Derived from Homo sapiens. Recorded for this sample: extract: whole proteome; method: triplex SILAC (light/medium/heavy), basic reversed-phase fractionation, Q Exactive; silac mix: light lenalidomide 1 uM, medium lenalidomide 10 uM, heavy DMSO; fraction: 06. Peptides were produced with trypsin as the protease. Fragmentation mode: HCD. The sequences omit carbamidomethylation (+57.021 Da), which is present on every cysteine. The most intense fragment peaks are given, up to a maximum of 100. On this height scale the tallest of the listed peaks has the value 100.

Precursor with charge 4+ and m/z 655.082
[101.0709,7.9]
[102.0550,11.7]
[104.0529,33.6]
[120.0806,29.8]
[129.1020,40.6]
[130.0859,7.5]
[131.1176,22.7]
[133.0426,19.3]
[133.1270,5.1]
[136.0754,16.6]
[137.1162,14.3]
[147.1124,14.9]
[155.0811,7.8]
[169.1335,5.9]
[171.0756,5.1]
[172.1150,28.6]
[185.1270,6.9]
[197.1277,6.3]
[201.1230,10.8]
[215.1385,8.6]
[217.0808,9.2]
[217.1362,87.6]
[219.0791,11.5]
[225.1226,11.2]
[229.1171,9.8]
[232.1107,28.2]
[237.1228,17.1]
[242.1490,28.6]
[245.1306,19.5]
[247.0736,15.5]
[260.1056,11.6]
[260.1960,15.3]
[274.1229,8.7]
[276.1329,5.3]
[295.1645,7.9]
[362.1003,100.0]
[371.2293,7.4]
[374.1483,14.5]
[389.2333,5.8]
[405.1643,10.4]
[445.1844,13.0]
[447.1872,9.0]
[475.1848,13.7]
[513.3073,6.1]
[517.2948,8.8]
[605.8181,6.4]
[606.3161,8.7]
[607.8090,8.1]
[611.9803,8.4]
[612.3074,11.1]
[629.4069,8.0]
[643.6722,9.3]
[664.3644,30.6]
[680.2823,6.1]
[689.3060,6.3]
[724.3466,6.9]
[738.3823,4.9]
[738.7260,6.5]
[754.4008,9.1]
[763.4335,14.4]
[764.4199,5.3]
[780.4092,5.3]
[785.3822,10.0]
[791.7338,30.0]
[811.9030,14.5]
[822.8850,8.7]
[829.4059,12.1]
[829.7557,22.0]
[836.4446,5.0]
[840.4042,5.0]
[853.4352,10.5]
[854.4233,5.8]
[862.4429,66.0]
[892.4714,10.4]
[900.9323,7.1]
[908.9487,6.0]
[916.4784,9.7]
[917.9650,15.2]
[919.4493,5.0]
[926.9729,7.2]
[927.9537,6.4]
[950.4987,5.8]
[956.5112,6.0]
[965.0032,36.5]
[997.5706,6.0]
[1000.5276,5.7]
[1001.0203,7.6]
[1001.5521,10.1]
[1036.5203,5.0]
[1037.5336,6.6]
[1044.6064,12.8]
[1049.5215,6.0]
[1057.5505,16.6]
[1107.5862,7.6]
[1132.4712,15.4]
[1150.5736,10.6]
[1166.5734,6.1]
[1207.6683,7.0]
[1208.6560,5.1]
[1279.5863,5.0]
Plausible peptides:
- MLCVNAPPKKAQEGGGSEVFQELK, confident, 99%
Modifications: only the fixed ones
Molecular formula: C113H185N31O36S2
Theoretical neutral mass: 2616.3040 Da
Backbone bonds with an ion: 16 of 23
From protein: Protein FAM98A (FAM98A, Q8NCA5)
Species: Homo sapiens
Neutral mass: 2616.299 Da
Order not shown by the fragments: M1-L2, P8-A11, Q12-E13, G16-S17
Labelled peaks: 217.1362 (a2); 129.1020 (y1-H2O); 965.0032 (y18(2+)); 104.0529 (immonium M); 664.3644 (y5); 791.7338 (y22(3+)); 120.0806 (immonium F); 245.1306 (b2); 133.0426 (immonium C(cam)); 1057.5505 (y20(2+)); 260.1960 (y2); 147.1124 (y1); 374.1483 (CVN internal); 763.4335 (y6); 445.1844 (CVNA internal); 102.0550 (immonium E); 1150.5736 (y11); 892.4714 (y7); 405.1643 (b3); 916.4784 (y17(2+)); 643.6722 (y18(3+)); 517.2948 (y4); 606.3161 (b11(2+) iso1); 101.0709 (immonium Q); 130.0859 (y1-NH3); 371.2293 (y3-H2O); 605.8181 (b11(2+)); 927.9537 (b18(2+)); 689.3060 (b6); 854.4233 (b17-H2O(2+)); 389.2333 (y3); 1000.5276 (y19(2+)); 1036.5203 (y9); 738.3823 (y21(3+))